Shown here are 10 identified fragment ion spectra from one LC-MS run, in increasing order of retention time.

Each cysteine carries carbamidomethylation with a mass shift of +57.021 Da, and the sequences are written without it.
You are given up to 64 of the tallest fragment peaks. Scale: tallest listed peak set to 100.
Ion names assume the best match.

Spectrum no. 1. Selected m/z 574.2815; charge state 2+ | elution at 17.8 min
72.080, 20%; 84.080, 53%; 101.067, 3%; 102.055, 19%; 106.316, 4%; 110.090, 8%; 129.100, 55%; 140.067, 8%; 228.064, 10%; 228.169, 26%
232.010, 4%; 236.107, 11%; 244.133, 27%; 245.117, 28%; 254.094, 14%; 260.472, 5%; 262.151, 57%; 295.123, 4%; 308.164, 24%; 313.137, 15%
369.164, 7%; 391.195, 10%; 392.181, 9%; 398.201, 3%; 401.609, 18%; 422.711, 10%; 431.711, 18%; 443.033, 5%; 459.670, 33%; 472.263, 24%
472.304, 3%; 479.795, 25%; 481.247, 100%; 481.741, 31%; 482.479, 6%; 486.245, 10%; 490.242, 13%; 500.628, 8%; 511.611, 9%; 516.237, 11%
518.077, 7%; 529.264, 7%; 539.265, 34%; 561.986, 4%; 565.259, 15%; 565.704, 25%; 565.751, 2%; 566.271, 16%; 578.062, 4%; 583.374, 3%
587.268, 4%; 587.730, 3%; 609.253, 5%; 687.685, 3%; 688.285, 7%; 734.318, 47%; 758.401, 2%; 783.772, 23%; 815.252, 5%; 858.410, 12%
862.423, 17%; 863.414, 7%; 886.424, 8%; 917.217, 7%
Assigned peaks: 481.25: y8^2, 262.15: y2, 84.08: immonium K-17, 734.32: y6, 72.08: immonium V, 102.06: immonium E, 431.71: y7^2, 862.42: y7, 422.71: y7-18^2, 391.20: y3, 886.42: b8, 529.26: b5
Sequences that fit:
  ADVKDEVESR (95%)

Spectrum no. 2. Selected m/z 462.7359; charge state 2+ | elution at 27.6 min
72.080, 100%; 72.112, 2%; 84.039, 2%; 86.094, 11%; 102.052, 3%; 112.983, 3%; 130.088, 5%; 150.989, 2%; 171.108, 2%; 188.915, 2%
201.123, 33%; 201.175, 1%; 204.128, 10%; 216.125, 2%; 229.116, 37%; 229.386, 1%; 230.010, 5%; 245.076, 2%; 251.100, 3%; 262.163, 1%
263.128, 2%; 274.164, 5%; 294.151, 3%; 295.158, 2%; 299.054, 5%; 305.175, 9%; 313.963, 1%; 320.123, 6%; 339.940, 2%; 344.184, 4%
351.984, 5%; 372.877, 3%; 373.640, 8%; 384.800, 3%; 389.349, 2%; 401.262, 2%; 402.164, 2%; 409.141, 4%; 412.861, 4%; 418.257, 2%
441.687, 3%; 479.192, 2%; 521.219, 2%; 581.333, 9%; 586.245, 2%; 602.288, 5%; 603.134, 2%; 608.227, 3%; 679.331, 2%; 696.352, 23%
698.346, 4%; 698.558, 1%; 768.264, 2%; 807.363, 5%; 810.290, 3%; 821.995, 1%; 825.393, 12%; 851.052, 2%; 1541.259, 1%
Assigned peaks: 72.08: immonium V, 229.12: b2, 201.12: a2, 696.35: y6, 825.39: y7, 86.09: immonium L/I, 581.33: y5, 602.29: b5-18, 130.09: y1-17, 679.33: y6-17, 245.08: int ED
Sequences that fit:
  VEDYITGK (85%)

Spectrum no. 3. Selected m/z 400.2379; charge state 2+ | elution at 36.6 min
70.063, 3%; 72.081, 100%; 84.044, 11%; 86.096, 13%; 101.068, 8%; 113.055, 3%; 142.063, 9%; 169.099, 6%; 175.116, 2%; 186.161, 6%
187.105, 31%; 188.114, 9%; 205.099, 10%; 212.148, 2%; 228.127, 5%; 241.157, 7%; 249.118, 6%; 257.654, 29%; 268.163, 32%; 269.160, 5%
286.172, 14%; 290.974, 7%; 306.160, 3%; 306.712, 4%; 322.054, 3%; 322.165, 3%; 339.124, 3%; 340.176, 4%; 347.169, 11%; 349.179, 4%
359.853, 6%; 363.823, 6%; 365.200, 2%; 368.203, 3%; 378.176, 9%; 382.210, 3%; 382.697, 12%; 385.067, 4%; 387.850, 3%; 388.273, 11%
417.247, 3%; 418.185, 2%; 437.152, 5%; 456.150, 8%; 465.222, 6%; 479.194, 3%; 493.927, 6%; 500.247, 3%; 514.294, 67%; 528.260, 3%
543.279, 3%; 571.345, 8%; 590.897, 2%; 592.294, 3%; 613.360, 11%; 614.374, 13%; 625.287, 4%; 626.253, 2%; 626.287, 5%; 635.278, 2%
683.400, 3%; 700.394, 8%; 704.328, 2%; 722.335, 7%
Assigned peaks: 72.08: immonium V, 514.29: y4, 268.16: b3-18, 187.11: b2, 257.65: y4^2, 286.17: b3, 86.10: immonium L/I, 613.36: y5, 84.04: immonium E-18, 700.39: y6, 169.10: b2-18, 417.25: y3, 70.06: immonium P, 175.12: y1
Sequences that fit:
  VSVPLER (98%)

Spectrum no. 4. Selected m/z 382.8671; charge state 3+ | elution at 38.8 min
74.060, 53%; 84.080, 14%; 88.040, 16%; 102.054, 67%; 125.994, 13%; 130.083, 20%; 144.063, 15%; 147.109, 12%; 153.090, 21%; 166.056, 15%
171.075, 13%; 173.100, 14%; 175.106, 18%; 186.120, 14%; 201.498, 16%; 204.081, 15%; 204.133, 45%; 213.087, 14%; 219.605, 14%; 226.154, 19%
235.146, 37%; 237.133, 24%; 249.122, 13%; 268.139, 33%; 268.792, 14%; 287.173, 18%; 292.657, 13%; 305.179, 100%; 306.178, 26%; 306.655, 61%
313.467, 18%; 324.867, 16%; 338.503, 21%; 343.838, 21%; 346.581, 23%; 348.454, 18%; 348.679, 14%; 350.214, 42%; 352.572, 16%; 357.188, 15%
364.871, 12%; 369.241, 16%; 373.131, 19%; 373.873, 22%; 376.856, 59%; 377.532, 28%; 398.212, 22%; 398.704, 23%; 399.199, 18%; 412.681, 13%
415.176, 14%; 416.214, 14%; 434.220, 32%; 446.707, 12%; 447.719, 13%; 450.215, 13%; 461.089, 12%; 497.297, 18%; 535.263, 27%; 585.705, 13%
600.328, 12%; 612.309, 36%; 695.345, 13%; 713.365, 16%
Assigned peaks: 305.18: y3, 102.05: immonium E, 306.66: b5^2, 376.86: p-18^3, 74.06: y1^2, 204.13: y2, 350.21: b3, 612.31: b5, 268.14: y5^2, 434.22: y4, 535.26: y5, 237.13: b2, 130.08: y1-17, 287.17: y3-18, 713.37: b6, 88.04: immonium D, 357.19: b6^2, 416.21: y4-18, 84.08: immonium K-17, 695.35: b6-18, 147.11: y1
Sequences that fit:
  VHLFDTETGK (90%)

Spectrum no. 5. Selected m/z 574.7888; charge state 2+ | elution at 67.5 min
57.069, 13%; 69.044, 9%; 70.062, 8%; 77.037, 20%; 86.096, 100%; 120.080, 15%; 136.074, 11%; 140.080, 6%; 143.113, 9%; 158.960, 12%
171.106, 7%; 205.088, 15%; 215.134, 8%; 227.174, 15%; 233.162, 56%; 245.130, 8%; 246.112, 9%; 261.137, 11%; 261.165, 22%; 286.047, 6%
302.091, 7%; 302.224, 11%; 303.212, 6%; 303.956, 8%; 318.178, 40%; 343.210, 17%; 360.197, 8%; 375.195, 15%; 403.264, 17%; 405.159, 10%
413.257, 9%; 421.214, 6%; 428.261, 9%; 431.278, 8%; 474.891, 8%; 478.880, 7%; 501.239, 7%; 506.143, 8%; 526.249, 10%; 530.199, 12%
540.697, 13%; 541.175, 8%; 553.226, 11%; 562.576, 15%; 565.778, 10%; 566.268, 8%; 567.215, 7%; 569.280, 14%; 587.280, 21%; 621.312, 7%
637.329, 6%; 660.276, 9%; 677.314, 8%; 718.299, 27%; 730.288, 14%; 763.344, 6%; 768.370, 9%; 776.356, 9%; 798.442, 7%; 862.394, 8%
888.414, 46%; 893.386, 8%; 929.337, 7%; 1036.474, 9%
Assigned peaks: 86.10: immonium L/I, 233.16: a2, 888.41: y8, 318.18: b3, 261.17: b2, 587.28: y5, 343.21: y3, 120.08: immonium F, 565.78: p-18^2, 413.26: b4-18, 566.27: p-17^2
Sequences that fit:
  IFGLMDEPAR (90%)

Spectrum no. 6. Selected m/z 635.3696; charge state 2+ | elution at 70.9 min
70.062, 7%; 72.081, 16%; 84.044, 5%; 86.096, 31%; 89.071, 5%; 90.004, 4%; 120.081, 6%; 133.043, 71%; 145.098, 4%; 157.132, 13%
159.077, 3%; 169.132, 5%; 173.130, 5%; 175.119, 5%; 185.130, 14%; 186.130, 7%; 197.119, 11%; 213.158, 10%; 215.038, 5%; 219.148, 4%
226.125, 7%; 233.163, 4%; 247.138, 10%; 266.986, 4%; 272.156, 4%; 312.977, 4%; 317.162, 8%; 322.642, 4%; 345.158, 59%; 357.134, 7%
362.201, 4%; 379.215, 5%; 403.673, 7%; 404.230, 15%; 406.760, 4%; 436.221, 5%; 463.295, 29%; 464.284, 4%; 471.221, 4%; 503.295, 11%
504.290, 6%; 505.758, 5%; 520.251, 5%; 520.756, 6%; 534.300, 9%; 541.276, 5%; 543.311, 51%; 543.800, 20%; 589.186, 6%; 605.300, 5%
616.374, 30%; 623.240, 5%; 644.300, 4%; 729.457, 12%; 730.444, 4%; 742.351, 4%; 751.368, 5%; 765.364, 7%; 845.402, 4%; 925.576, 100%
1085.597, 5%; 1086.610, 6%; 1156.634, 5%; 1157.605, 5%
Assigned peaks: 925.58: y9, 133.04: immonium C(cam), 345.16: b3, 543.31: y10^2, 86.10: immonium L/I, 616.37: y6, 463.30: y9^2, 72.08: immonium V, 404.23: y4, 185.13: b2, 157.13: a2, 729.46: y7, 503.30: y5, 213.16: int VL, 534.30: y10-18^2, 317.16: a3, 70.06: immonium P, 1085.60: y10, 1156.63: y11, 175.12: y1, 541.28: b5, 159.08: int GT
Sequences that fit:
  IACPVLLVAGTR (99%)

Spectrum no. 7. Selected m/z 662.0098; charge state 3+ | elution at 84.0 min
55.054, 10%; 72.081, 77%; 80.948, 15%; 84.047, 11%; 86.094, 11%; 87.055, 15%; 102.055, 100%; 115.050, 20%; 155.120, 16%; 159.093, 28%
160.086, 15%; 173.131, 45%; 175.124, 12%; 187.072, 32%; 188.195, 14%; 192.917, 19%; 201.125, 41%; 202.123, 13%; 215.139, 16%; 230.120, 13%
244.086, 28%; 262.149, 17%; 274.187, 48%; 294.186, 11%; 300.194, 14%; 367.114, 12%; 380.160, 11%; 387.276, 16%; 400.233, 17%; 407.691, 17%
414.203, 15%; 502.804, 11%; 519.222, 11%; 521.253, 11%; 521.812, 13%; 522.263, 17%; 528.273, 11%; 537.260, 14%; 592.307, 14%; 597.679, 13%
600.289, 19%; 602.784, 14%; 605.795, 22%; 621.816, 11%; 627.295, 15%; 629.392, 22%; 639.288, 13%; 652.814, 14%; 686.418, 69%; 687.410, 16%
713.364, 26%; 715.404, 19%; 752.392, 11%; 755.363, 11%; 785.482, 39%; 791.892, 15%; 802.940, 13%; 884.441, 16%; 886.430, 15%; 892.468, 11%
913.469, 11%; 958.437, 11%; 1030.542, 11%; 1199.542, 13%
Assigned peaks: 102.06: immonium E, 72.08: immonium V, 686.42: y6, 274.19: y2, 173.13: a2, 201.13: b2, 785.48: y7, 629.39: y5, 600.29: b6, 387.28: y3, 300.19: b3, 1199.54: b13, 86.09: immonium L/I, 752.39: b8-18, 892.47: y18^2
Sequences that fit:
  TVVGDQLGDAGGEVGELLVR (90%)

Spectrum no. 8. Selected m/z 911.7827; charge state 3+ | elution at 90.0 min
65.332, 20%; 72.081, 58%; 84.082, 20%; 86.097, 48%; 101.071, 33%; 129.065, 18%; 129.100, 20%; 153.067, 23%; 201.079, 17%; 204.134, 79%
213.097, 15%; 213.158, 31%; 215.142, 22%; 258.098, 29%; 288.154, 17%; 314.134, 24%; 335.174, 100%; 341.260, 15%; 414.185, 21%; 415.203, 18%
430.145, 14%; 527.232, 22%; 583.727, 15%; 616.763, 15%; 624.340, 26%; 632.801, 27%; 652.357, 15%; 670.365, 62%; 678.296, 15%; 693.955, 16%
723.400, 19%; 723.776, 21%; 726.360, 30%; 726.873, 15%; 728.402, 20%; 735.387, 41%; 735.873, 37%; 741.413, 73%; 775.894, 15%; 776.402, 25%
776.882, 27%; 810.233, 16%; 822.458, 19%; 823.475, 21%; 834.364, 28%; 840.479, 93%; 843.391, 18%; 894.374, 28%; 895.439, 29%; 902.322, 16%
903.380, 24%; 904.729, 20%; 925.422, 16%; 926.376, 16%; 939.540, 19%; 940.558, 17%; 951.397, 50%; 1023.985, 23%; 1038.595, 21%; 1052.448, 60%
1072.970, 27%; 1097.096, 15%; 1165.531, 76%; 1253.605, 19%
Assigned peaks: 335.17: y3, 840.48: b9, 204.13: y2, 1165.53: y11, 741.41: b8, 670.37: b7, 1052.45: y10, 72.08: immonium V, 951.40: y9, 86.10: immonium L/I, 101.07: int AG-28, 213.16: b2, 894.37: y8, 632.80: y12^2, 1023.99: y20-17^2, 129.10: y1-18, 822.46: b9-18, 939.54: b10, 723.40: b8-18, 129.07: int AG, 652.36: b7-18, 678.30: y6
Sequences that fit:
  VLAGETVAVVNAEDTVITGSEEDVMGK (90%)

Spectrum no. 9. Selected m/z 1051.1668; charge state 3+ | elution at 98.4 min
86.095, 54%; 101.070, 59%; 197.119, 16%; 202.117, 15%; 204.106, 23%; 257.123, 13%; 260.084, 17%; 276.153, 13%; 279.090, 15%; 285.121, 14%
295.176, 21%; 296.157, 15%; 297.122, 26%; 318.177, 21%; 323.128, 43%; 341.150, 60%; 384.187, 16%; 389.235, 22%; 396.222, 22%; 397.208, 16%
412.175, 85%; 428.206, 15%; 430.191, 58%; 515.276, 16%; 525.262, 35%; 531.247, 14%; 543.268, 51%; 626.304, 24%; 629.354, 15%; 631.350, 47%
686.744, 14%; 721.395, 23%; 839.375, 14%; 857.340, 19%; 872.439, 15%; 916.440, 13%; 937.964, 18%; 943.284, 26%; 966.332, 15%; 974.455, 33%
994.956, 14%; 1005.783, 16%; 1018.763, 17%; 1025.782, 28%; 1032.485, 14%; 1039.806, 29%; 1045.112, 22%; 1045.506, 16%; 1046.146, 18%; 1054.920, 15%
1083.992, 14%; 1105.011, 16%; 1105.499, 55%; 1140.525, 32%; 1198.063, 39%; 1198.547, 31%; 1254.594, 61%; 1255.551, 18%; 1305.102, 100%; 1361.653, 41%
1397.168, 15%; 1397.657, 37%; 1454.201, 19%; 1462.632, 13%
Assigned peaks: 1305.10: y23^2, 412.18: b4-18, 1254.59: y22^2, 341.15: b3-18, 101.07: immonium Q, 430.19: b4, 86.10: immonium L/I, 543.27: b5, 631.35: y5, 1361.65: y24^2, 1198.06: y21^2, 1397.66: y25^2 M+1, 525.26: b5-18, 1140.53: y20^2, 626.30: b6-18, 389.24: y3, 1045.51: p-17^3, 1105.01: y19^2, 515.28: a5, 1397.17: y25^2, 872.44: b8, 994.96: y17^2, 276.15: y2
Sequences that fit:
  ETQALTLDAGYDYDHDVGSLLDQELLEK (90%)

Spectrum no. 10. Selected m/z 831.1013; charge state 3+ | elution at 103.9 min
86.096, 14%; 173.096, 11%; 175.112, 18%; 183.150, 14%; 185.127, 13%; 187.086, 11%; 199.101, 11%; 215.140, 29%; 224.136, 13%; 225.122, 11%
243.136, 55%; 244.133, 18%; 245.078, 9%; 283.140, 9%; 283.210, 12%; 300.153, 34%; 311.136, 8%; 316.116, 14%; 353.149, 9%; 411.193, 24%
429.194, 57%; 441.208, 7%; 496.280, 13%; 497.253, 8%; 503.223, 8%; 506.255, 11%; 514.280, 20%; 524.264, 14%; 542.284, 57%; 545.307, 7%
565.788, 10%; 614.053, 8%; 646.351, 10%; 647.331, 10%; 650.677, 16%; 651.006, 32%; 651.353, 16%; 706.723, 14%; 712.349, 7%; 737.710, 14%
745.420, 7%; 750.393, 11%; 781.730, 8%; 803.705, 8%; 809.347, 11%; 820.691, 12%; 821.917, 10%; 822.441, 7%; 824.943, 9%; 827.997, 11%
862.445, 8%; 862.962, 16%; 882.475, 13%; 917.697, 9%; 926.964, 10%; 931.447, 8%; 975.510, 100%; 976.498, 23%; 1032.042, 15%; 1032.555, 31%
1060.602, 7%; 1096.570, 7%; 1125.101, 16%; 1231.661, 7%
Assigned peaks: 975.51: y18^2, 542.28: b5, 429.19: b4, 243.14: b2, 300.15: b3, 215.14: a2, 411.19: b4-18, 1125.10: y21^2, 1032.04: y19^2, 86.10: immonium L/I, 524.26: b5-18, 316.12: int EGE, 882.48: y7, 225.12: b2-18, 750.39: y21^3, 646.35: y5, 824.94: y15-18^2, 745.42: y6, 1096.57: y20^2, 545.31: y4
Sequences that fit:
  LEGELPEGATATDLVLHVTEQLR (90%)

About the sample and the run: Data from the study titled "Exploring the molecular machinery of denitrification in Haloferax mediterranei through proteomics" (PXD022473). The sample under study is from Haloferax mediterranei ATCC 33500. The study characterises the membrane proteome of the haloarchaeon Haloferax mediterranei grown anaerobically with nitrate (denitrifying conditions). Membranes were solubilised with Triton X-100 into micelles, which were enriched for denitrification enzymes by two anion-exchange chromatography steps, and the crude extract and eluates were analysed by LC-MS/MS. Recorded for this sample: strain: R-4 (ATCC 33500); material: membrane fraction (detergent micelles); genotype: wild type; treatment: anaerobic with 50 mM nitrate (denitrifying); time: 6 days anaerobic incubation; medium: 20% salt water with 0.5% yeast extract; extract: Triton X-100 solubilised membrane proteins; method: reversed-phase peptide LC, positive ESI QTOF, Auto MS/MS. Peptides were produced with trypsin as the protease. Fragmentation technique: CID.